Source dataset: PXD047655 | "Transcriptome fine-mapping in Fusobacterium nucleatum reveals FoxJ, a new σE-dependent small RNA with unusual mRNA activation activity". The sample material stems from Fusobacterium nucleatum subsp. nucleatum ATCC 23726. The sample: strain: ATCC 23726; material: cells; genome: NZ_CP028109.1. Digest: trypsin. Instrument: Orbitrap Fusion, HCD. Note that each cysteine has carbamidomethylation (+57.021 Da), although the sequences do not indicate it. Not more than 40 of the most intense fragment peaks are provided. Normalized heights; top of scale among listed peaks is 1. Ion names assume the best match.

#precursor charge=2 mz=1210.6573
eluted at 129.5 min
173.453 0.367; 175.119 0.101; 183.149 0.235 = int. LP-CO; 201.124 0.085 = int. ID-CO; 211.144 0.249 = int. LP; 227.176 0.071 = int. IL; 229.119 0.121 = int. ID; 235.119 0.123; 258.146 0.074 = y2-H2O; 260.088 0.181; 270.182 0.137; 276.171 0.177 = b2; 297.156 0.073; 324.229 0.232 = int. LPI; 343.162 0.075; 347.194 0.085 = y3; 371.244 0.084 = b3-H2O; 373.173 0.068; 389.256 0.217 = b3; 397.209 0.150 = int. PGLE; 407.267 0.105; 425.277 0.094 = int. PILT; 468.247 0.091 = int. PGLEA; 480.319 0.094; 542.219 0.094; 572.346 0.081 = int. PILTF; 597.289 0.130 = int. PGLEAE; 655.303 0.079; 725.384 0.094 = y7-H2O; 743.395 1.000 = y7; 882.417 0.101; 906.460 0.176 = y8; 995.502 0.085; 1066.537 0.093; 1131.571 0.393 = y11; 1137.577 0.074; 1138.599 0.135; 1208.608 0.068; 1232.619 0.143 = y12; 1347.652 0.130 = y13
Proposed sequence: FKLPILTFIDTPGAYPGLEAEK (confidence 0.90)
Mods: none
Formula: C116H178N24O32
Theoretical neutral mass: 2419.3039 Da
Precursor error: -1.6 ppm
Bonds covered: 8 of 21
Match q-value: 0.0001
Protein's organism: Fusobacterium nucleatum
Observed mass: 2419.300 Da